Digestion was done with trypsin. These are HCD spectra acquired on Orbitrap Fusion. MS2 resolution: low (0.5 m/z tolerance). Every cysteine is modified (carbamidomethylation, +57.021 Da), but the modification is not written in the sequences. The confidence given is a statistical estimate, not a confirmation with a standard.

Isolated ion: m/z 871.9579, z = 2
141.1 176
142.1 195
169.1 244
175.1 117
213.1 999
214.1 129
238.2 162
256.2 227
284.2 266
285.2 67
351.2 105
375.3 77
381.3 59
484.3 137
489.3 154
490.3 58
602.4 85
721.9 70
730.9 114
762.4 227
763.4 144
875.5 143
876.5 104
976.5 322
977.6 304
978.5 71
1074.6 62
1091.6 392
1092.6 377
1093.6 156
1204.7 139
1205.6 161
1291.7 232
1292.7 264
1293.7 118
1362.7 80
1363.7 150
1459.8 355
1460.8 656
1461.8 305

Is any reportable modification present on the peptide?
Yes: acetylation on the N-terminus.

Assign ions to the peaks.
y1 +R 175.1
y3 +SI 375.3
y4 +N 489.3
y5 +I 602.4
y6 +C 762.4
y7 +L 875.5
y8 +T 976.5
y9 +D 1091.6
y10 +L 1204.7
y11 +S 1291.7
y12 +A 1362.7
y13 +P 1459.8
b1 +(+42.01)-V 142.1
b2 +A 213.1
b3 +A 284.2
b4 +P 381.3
y9-NH3 1074.6
a3 256.2
y4 isotope 490.3
y6 isotope 763.4
y7 isotope 876.5

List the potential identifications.
(+42.01)-VAAPASLDTLCINSIR
Assignment confidence: 99%
Other possibilities: none